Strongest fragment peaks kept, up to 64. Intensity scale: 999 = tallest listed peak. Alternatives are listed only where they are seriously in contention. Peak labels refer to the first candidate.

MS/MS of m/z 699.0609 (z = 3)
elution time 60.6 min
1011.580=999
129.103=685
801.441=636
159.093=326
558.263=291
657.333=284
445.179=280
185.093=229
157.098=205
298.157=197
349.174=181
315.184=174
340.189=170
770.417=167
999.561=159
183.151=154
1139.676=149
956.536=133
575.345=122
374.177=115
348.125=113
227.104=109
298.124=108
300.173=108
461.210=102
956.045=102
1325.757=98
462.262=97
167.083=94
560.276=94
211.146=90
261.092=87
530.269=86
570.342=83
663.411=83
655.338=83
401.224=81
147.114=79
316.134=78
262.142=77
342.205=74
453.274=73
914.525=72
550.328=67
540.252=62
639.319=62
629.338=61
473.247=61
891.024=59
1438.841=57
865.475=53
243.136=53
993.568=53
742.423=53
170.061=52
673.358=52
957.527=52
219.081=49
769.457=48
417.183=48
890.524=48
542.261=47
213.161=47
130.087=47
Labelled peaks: 129.103 -> y(1)-18; 130.087 -> y(1)-17; 147.114 -> y(1); 157.098 -> a(2); 159.093 -> imm W; 167.083 -> b(2)-18; 183.151 -> internal-PL-28; 185.093 -> b(2); 211.146 -> internal-PL; 213.161 -> internal-LV; 219.081 -> internal-SM; 227.104 -> internal-PE; 243.136 -> internal-EL; 261.092 -> internal-ME; 262.142 -> y(2); 298.124 -> b(3)-18; 300.173 -> internal-LW; 315.184 -> internal-WK; 316.134 -> b(3); 340.189 -> internal-LPE; 342.205 -> internal-ELV; 348.125 -> internal-SME; 349.174 -> y(3); 374.177 -> internal-MEL; 401.224 -> y(7)^2+; 417.183 -> a(4); 445.179 -> b(4); 453.274 -> internal-LPEL; 461.210 -> internal-SMEL; 462.262 -> y(4); 473.247 -> internal-MELV; 530.269 -> a(5); 540.252 -> b(5)-18; 550.328 -> internal-PLPEL; 558.263 -> b(5); 570.342 -> y(10)^2+; 575.345 -> y(5); 629.338 -> a(6); 639.319 -> b(6)-18; 655.338 -> internal-PELLSD; 657.333 -> b(6); 663.411 -> internal-PLPELL; 742.423 -> a(7); 769.457 -> y(13)^2+; 770.417 -> b(7); 801.441 -> y(7); 890.524 -> y(15)^2+; 891.024 -> y(15)^2+ isotope; 914.525 -> y(8); 956.045 -> y(16)^2+; 993.568 -> y(9)-18; 999.561 -> y(17)^2+; 1011.580 -> y(9); 1139.676 -> y(10); 1325.757 -> y(11); 1438.841 -> y(12)
Best hit: PSMELVLWKPLPELLSDK
Confidence: firm
Close rivals: nothing close
Precursor error: +8.3 ppm
Bonds covered: 16 of 17
Source protein: Coiled-coil domain-containing protein 117 (CCDC117, Q8IWD4)
Residues: 204-221
Measured neutral mass: 2094.161 Da

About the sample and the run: In terms of species, the sample is from Homo sapiens. The peptides result from digestion with trypsin. The fragments were produced by HCD.